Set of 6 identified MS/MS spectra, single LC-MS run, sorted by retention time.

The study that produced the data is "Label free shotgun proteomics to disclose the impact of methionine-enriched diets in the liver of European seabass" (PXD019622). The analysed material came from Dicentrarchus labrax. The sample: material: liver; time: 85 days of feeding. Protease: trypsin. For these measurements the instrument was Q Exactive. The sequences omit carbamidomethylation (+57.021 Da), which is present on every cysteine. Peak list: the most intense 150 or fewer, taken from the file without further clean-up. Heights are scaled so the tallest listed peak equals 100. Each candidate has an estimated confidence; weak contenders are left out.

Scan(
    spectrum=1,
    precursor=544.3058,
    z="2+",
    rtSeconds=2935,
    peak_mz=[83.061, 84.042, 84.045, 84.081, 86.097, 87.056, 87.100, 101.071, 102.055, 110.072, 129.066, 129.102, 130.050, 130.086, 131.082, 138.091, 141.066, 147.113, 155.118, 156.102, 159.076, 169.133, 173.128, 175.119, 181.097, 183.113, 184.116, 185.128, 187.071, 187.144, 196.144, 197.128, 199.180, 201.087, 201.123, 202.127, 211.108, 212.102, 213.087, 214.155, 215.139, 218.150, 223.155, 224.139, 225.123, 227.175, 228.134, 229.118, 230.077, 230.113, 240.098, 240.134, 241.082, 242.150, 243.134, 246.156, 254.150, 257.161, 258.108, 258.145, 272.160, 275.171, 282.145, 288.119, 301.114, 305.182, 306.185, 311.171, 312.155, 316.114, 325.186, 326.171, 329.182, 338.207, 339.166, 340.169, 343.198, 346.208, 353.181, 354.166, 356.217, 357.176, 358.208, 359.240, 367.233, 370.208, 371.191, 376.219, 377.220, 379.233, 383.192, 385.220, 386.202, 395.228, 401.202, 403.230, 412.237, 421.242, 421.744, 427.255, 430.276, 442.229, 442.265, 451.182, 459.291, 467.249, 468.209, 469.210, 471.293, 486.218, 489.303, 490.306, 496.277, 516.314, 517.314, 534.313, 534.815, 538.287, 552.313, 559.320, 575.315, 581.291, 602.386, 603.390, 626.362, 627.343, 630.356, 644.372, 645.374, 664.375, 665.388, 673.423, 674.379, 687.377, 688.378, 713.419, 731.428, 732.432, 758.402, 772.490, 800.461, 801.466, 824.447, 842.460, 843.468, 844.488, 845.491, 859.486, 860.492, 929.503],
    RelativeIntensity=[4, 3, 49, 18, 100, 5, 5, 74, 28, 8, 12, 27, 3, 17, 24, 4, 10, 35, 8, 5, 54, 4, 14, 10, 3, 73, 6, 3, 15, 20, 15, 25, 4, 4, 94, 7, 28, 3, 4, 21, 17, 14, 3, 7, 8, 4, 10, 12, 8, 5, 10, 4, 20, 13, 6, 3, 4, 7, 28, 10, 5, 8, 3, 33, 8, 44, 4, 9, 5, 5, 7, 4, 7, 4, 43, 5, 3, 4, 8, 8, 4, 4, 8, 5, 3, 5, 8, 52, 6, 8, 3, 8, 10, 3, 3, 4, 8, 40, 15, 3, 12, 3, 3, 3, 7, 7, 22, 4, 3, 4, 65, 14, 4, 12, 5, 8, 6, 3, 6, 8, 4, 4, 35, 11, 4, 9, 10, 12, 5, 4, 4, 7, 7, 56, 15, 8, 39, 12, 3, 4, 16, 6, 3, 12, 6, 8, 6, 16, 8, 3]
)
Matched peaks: 147.113 y1 +K | 218.150 y2 +A | 305.182 y3 +S | 376.219 y4 +A | 489.303 y5 +L | 602.386 y6 +I | 731.428 y7 +E | 859.486 y8 +Q | 229.118 b2 +EV | 357.176 b3 +Q | 486.218 b4 +E | 129.102 y1-H2O | 130.086 y1-NH3 | 358.208 y4-H2O | 471.293 y5-H2O | 713.419 y7-H2O | 842.460 y8-NH3 | 421.242 y8-H2O++ | 211.108 b2-H2O | 339.166 b3-H2O | 468.209 b4-H2O | 581.291 b5-H2O | 102.055 a1 | 201.123 a2 | 329.182 a3 | 185.128 int. LA | 199.180 int. IL-CO | 212.102 int. ASA-H2O | 215.139 int. EI-CO | 225.123 int. EI-H2O | 227.175 int. IL | 228.134 int. VQ | 230.113 int. ASA | 240.098 int. QE-H2O | 243.134 int. EI | 254.150 int. LAS-H2O | 258.108 int. QE | 272.160 int. LAS | 338.207 int. EIL-H2O | 343.198 int. LASA | 353.181 int. QEI-H2O | 356.217 int. EIL | 371.191 int. QEI | 427.255 int. EILA | 84.045 immonium E-H2O | 84.081 immonium K-NH3 | 86.097 immonium L/I | 101.071 immonium Q | 87.100 immonium L/I M+1 | 202.127 a2 M+1 | 306.185 y3 M+1 | 340.169 b3-H2O M+1 | 377.220 y4 M+1 | 421.744 y8-H2O++ M+1 | 469.210 b4-H2O M+1 | 490.306 y5 M+1 | 603.390 y6 M+1 | 732.432 y7 M+1 | 843.468 y8-NH3 M+1 | 860.492 y8 M+1
Assignment: EVQEILASAK
Match probability: 99%
Not ruled out: nothing close
Molecular formula: C47H82N12O17 | Share of listed intensity explained: 57% | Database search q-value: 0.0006 | Protein: Trans-1,2-dihydrobenzene-1,2-diol dehydrogenase (dhdh.2, A0A8P4K8B3) | Taxon: Dicentrarchus labrax
Probable co-eluting peptide: SAEIGAEALAR/2 at m/z 544.29, with 159.076 b2 | 175.119 y1 | 246.156 y2 | 288.119 b3 | 359.240 y3 | 401.202 b4 | 430.276 y4 | 559.320 y5 | 630.356 y6 | 687.377 y7 | 800.461 y8 | 929.503 y9

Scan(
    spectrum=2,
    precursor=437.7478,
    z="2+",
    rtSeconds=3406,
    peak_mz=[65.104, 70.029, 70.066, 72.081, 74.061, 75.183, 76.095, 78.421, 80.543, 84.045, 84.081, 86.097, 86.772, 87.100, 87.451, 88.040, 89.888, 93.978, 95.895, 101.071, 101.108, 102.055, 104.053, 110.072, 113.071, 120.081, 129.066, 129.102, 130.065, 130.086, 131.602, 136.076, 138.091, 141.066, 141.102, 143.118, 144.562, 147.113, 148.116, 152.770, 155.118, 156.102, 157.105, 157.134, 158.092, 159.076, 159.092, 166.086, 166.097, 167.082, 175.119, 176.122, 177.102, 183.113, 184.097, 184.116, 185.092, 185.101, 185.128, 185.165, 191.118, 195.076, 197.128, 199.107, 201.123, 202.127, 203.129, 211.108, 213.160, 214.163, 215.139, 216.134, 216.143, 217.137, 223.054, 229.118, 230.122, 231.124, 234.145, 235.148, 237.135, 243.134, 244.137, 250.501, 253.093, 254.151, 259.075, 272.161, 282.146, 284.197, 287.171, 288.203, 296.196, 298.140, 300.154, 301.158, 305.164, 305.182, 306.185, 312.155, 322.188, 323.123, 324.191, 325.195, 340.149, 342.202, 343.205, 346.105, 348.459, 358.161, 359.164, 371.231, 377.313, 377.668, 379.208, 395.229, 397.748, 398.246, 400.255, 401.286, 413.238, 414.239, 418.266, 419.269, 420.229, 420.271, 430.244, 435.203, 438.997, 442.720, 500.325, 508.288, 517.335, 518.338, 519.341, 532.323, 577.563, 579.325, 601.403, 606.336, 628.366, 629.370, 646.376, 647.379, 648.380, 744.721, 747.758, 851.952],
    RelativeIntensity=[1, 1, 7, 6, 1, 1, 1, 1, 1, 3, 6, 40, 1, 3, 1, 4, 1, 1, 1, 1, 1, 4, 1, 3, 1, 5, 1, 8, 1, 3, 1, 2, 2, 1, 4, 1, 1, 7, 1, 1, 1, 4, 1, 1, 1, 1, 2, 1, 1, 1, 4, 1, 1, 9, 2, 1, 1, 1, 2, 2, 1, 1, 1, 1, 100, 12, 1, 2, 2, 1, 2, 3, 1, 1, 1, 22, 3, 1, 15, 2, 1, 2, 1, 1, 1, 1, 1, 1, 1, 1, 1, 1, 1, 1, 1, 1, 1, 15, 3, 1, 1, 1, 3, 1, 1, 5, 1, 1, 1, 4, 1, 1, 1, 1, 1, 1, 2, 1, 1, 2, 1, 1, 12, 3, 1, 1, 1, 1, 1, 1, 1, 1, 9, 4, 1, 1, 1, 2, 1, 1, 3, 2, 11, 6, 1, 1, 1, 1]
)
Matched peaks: 147.113 y1 +K | 234.145 y2 +S | 305.182 y3 +A | 418.266 y4 +L | 517.335 y5 +V | 646.376 y6 +E | 229.118 b2 +DL | 358.161 b3 +E | 129.102 y1-H2O | 130.086 y1-NH3 | 216.134 y2-H2O | 287.171 y3-H2O | 400.255 y4-H2O | 628.366 y6-H2O | 371.231 y7-H2O++ | 211.108 b2-H2O | 340.149 b3-H2O | 88.040 a1 | 201.123 a2 | 141.066 int. AS-H2O | 157.134 int. LA-CO | 159.076 int. AS | 185.128 int. LA | 185.165 int. VL-CO | 213.160 int. VL | 215.139 int. LE-CO | 243.134 int. LE | 254.151 int. LAS-H2O | 272.161 int. LAS | 284.197 int. VLA | 324.191 int. LEV-H2O | 342.202 int. LEV | 413.238 int. EVLA | 72.081 immonium V | 84.045 immonium E-H2O | 84.081 immonium K-NH3 | 86.097 immonium L/I | 101.108 immonium K | 102.055 immonium E | 87.100 immonium L/I M+1 | 148.116 y1 M+1 | 202.127 a2 M+1 | 203.129 a2 M+2 | 214.163 int. VL M+1 | 216.143 int. LE-CO M+1 | 217.137 y2-H2O M+1 | 230.122 b2 M+1 | 231.124 b2 M+2 | 235.148 y2 M+1 | 244.137 int. LE M+1 | 306.185 y3 M+1 | 325.195 int. LEV-H2O M+1 | 343.205 int. LEV M+1 | 359.164 b3 M+1 | 414.239 int. EVLA M+1 | 419.269 y4 M+1 | 420.271 y4 M+2 | 518.338 y5 M+1 | 519.341 y5 M+2 | 629.370 y6-H2O M+1 | 647.379 y6 M+1 | 648.380 y6 M+2
Assignment: DLEVLASK
Match probability: 99%
Not ruled out: nothing close
Molecular formula: C38H67N9O14 | Share of listed intensity explained: 80% | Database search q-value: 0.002 | Protein: Propionyl-CoA carboxylase beta chain, mitochondrial (pccb, A0A8C4H9D3) | Taxon: Dicentrarchus labrax

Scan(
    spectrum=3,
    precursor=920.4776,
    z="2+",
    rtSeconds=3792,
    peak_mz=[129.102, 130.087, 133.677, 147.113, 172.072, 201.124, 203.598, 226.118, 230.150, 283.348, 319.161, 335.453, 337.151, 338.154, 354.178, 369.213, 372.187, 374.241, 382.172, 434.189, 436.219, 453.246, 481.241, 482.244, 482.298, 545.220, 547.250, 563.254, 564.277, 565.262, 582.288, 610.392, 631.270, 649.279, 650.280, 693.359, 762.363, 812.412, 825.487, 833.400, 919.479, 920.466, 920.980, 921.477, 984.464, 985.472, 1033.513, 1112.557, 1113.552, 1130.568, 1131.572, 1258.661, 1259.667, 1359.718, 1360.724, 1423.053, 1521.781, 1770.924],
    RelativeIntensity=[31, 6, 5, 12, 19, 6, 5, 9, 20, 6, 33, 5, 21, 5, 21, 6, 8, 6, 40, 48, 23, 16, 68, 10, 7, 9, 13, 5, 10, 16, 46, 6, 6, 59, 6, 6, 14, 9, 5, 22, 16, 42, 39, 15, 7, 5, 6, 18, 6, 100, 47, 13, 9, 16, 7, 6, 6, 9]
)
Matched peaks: 147.113 y1 +K | 319.161 y3 +GD | 434.189 y4 +D | 649.279 y6 +SQ | 762.363 y7 +I | 833.400 y8 +A | 1033.513 y10 +TV | 1130.568 y11 +P | 1258.661 y12 +K | 1359.718 y13 +T | 382.172 b4 | 481.241 b5 +V | 582.288 b6 +T | 1521.781 b15 | 129.102 y1-H2O | 130.087 y1-NH3 | 545.220 y5-NH3 | 631.270 y6-H2O | 1112.557 y11-H2O | 564.277 b6-H2O | 565.262 b6-NH3 | 693.359 b7-NH3 | 354.178 a4 | 453.246 a5 | 172.072 int. GN | 201.124 int. VT | 230.150 int. TK | 369.213 int. PTVA | 372.187 int. GNVT | 482.298 int. PTVAI | 482.244 b5 M+1 | 650.280 y6 M+1 | 1113.552 y11-H2O M+1 | 1131.572 y11 M+1 | 1259.667 y12 M+1 | 1360.724 y13 M+1
Assignment: (pyro)-QVGNVTKPTVAISQDGDK
Match probability: 99%
Not ruled out: nothing close
Molecular formula: C78H130N22O29 | Share of listed intensity explained: 75% | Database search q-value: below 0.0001 | Protein: Cellular retinoic acid-binding protein 1 (fabp7a, A0A8P4KRT7) | Taxon: Dicentrarchus labrax

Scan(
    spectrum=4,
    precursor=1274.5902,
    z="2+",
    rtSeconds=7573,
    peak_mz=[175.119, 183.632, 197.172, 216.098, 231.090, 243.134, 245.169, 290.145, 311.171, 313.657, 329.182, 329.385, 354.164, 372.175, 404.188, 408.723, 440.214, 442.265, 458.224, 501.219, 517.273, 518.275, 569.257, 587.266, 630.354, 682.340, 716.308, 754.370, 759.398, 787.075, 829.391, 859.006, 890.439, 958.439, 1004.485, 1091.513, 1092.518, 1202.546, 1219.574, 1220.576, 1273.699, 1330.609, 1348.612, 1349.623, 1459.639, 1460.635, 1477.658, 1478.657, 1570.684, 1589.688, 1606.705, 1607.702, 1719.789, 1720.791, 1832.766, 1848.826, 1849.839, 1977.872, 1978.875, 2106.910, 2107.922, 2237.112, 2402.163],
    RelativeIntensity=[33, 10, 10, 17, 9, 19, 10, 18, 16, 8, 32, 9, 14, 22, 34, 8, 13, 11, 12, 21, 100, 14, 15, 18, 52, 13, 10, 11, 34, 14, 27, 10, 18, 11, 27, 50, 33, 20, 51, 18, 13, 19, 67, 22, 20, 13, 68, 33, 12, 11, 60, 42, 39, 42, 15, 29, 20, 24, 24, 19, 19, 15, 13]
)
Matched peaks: 175.119 y1 +R | 290.145 y2 +D | 404.188 y3 +N | 517.273 y4 +L | 630.354 y5 +I | 759.398 y6 +E | 890.439 y7 +M | 1004.485 y8 +N | 1091.513 y9 +S | 1219.574 y10 +Q | 1348.612 y11 +E | 1477.658 y12 +E | 1606.705 y13 +E | 1719.789 y14 +L | 1848.826 y15 +E | 1977.872 y16 +E | 2106.910 y17 +E | 329.182 b3 +ISQ | 442.265 b4 +L | 829.391 b7 +EEE | 1202.546 y10-NH3 | 1330.609 y11-H2O | 1459.639 y12-H2O | 311.171 b3-H2O | 682.340 b6-H2O | 216.098 int. SQ | 243.134 int. LE | 354.164 int. LEE-H2O | 372.175 int. LEE | 458.224 int. SQLE | 501.219 int. LEEE | 518.275 y4 M+1 | 1092.518 y9 M+1 | 1220.576 y10 M+1 | 1349.623 y11 M+1 | 1460.635 y12-H2O M+1 | 1478.657 y12 M+1 | 1607.702 y13 M+1 | 1720.791 y14 M+1 | 1849.839 y15 M+1 | 1978.875 y16 M+1 | 2107.922 y17 M+1
Assignment: ISQLEEELEEEQSNMEILNDR
Match probability: 99%
Not ruled out: nothing close
Molecular formula: C104H170N28O44S | Share of listed intensity explained: 84% | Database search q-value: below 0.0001 | Protein: Myosin heavy chain 11 (myh11a, A0A8C4HLP8) | Taxon: Dicentrarchus labrax

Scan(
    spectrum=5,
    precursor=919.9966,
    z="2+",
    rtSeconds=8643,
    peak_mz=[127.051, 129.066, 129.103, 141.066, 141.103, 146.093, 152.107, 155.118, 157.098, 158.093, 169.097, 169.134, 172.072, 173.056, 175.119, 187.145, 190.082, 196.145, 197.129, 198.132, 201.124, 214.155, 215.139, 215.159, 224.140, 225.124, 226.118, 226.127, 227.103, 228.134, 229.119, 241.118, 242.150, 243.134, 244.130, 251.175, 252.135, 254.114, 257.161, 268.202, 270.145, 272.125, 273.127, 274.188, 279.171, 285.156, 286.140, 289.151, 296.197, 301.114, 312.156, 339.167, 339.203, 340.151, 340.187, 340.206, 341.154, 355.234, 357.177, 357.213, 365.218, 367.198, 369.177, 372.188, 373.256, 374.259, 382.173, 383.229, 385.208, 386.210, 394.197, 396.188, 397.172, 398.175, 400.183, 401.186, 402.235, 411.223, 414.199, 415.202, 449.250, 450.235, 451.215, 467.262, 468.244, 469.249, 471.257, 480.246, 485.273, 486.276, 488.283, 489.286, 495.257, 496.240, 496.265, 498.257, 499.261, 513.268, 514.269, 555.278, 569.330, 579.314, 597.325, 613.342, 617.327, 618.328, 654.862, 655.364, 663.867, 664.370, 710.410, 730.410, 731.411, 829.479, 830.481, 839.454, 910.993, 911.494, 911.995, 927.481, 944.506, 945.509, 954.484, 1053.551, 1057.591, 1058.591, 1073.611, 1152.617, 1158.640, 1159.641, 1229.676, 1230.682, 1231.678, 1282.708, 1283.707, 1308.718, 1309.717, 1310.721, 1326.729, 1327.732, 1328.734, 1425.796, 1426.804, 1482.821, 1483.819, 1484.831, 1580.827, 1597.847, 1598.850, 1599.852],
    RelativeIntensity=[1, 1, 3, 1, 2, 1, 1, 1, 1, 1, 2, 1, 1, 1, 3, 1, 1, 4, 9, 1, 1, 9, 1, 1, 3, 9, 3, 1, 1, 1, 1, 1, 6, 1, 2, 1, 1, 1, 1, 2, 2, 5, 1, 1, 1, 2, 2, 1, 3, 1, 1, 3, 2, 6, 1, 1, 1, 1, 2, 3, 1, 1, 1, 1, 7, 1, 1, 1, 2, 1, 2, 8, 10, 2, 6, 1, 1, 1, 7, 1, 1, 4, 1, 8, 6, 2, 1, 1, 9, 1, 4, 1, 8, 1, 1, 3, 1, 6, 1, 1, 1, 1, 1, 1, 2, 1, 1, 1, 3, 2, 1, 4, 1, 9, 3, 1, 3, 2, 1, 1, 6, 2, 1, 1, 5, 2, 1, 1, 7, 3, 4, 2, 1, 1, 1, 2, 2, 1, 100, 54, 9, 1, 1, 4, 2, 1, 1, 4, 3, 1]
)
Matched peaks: 175.119 y1 +R | 274.188 y2 +V | 373.256 y3 +V | 488.283 y4 +D | 617.327 y5 +E | 730.410 y6 +L | 829.479 y7 +V | 944.506 y8 +D | 1057.591 y9 +L | 1158.640 y10 +T | 1229.676 y11 +A | 1326.729 y12 +P | 663.867 y12++ | 1425.796 y13 +V | 1482.821 y14 +G | 1597.847 y15 +D | 242.150 b2 +QL | 357.177 b3 +D | 414.199 b4 +G | 513.268 b5 +V | 158.093 y1-NH3 | 257.161 y2-NH3 | 471.257 y4-NH3 | 927.481 y8-NH3 | 1308.718 y12-H2O | 654.862 y12-H2O++ | 1580.827 y15-NH3 | 224.140 b2-H2O | 225.124 b2-NH3 | 339.167 b3-H2O | 340.151 b3-NH3 | 396.188 b4-H2O | 397.172 b4-NH3 | 495.257 b5-H2O | 496.240 b5-NH3 | 214.155 a2 | 485.273 a5 | 910.993 parent-H2O++ | 129.103 int. GV-CO | 141.103 int. PA-CO | 157.098 int. GV | 169.097 int. PA | 169.134 int. VP-CO | 173.056 int. DG | 187.145 int. TL-CO | 197.129 int. VP | 201.124 int. LD-CO | 215.139 int. TL | 229.119 int. LD | 243.134 int. LE | 252.135 int. PAT-H2O | 270.145 int. PAT | 272.125 int. DGV | 286.140 int. LDG | 369.177 int. DGVP | 383.229 int. PATL | 385.208 int. LDGV | 498.257 int. PATLD | 597.325 int. PATLDV | 198.132 int. VP M+1 | 215.159 a2 M+1 | 226.127 b2-NH3 M+1 | 273.127 int. DGV M+1 | 341.154 b3-NH3 M+1 | 374.259 y3 M+1 | 386.210 int. LDGV M+1 | 398.175 b4-NH3 M+1 | 415.202 b4 M+1 | 486.276 a5 M+1 | 489.286 y4 M+1 | 496.265 b5-H2O M+1 | 499.261 int. PATLD M+1 | 514.269 b5 M+1 | 618.328 y5 M+1 | 655.364 y12-H2O++ M+1 | 664.370 y12++ M+1 | 731.411 y6 M+1 | 830.481 y7 M+1 | 911.494 parent-H2O++ M+1 | 911.995 parent-H2O++ M+2 | 945.509 y8 M+1 | 1058.591 y9 M+1 | 1159.641 y10 M+1 | 1230.682 y11 M+1 | 1231.678 y11 M+2 | 1309.717 y12-H2O M+1 | 1310.721 y12-H2O M+2 | 1327.732 y12 M+1 | 1328.734 y12 M+2 | 1426.804 y13 M+1 | 1483.819 y14 M+1 | 1484.831 y14 M+2 | 1598.850 y15 M+1 | 1599.852 y15 M+2
Assignment: QLDGVPATLDVLEDVVR
Match probability: 99%
Not ruled out: nothing close
Molecular formula: C80H135N21O28 | Share of listed intensity explained: 85% | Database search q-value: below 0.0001 | Protein: (S)-2-hydroxy-acid oxidase (hao1, A0A8C4EIC0) | Taxon: Dicentrarchus labrax

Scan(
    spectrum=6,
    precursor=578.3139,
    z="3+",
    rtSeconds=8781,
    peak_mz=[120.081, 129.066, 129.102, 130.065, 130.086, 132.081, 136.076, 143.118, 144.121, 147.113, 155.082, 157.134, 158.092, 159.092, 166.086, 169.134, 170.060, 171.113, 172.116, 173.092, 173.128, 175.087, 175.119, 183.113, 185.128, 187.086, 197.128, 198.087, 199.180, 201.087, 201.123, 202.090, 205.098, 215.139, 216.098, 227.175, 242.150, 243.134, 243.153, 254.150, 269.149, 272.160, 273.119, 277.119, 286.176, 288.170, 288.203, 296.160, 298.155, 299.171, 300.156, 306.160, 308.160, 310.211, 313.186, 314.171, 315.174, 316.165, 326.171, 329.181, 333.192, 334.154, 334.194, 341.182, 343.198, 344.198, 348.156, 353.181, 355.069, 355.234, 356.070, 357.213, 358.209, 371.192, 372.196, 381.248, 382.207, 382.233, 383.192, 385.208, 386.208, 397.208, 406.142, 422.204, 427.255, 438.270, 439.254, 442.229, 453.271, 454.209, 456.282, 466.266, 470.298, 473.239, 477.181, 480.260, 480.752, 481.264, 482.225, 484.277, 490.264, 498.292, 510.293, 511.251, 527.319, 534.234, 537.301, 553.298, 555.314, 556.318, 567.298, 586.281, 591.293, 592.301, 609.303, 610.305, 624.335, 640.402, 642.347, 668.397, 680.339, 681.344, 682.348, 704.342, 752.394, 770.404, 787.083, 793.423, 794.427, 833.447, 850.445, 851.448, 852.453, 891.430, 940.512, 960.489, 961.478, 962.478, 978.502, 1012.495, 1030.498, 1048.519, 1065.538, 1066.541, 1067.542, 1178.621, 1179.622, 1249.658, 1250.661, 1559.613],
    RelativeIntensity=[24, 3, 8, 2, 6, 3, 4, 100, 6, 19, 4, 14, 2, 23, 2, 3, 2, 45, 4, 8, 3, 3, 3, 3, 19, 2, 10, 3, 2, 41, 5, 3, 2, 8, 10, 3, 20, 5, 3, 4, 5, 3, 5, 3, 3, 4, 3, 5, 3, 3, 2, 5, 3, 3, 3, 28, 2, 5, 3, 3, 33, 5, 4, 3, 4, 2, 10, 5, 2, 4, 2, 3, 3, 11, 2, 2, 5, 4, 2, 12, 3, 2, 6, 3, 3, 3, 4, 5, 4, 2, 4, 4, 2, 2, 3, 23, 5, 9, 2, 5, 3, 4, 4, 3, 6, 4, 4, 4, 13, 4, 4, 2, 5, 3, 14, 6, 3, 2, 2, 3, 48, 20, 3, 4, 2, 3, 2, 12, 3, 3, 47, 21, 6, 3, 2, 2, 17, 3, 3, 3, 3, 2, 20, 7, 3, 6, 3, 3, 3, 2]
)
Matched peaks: 147.113 y1 +K | 333.192 y2 +W | 480.260 y3 +F | 609.303 y4 +E | 680.339 y5 +A | 793.423 y6 +I | 850.445 y7 +G | 978.502 y8 +Q | 1065.538 y9 +S | 1178.621 y10 +L | 1249.658 y11 +A | 171.113 b2 +GL | 242.150 b3 +A | 371.192 b4 +E | 484.277 b5 +L | 555.314 b6 +A | 668.397 b7 +L | 940.512 b10 +SQG | 129.102 y1-H2O | 130.086 y1-NH3 | 316.165 y2-NH3 | 591.293 y4-H2O | 960.489 y8-H2O | 961.478 y8-NH3 | 480.752 y8-H2O++ | 1048.519 y9-NH3 | 353.181 b4-H2O | 466.266 b5-H2O | 537.301 b6-H2O | 143.118 a2 | 343.198 a4 | 456.282 a5 | 527.319 a6 | 640.402 a7 | 157.134 int. LA-CO | 173.092 int. AE-CO | 173.128 int. LS-CO | 183.113 int. LS-H2O | 185.128 int. LA | 198.087 int. SQ-H2O | 201.087 int. AE | 201.123 int. LS | 215.139 int. EL-CO | 216.098 int. SQ | 243.134 int. EL | 254.150 int. ALS-H2O | 272.160 int. ALS | 273.119 int. SQG | 277.119 int. EF | 296.160 int. LAE-H2O | 299.171 int. QGI | 306.160 int. FW-CO | 314.171 int. LAE | 329.181 int. LSQ | 334.154 int. FW | 348.156 int. AEF | 385.208 int. AELA | 427.255 int. LAEL | 534.234 int. AEFW | 120.081 immonium F | 159.092 immonium W | 144.121 a2 M+1 | 172.116 b2 M+1 | 202.090 int. AE M+1 | 243.153 b3 M+1 | 315.174 int. LAE M+1 | 334.194 y2 M+1 | 344.198 a4 M+1 | 372.196 b4 M+1 | 386.208 int. AELA M+1 | 481.264 y3 M+1 | 556.318 b6 M+1 | 592.301 y4-H2O M+1 | 610.305 y4 M+1 | 681.344 y5 M+1 | 682.348 y5 M+2 | 794.427 y6 M+1 | 851.448 y7 M+1 | 852.453 y7 M+2 | 962.478 y8-NH3 M+1 | 1066.541 y9 M+1 | 1067.542 y9 M+2 | 1179.622 y10 M+1 | 1250.661 y11 M+1
Assignment: GLAELALSQGIAEFWK
Match probability: 99%
Not ruled out: nothing close
Molecular formula: C81H125N19O23 | Share of listed intensity explained: 81% | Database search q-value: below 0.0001 | Protein: Formiminotransferase cyclodeaminase N-terminal like 1 (ftcdnl1, A0A8C4GWY9) | Taxon: Dicentrarchus labrax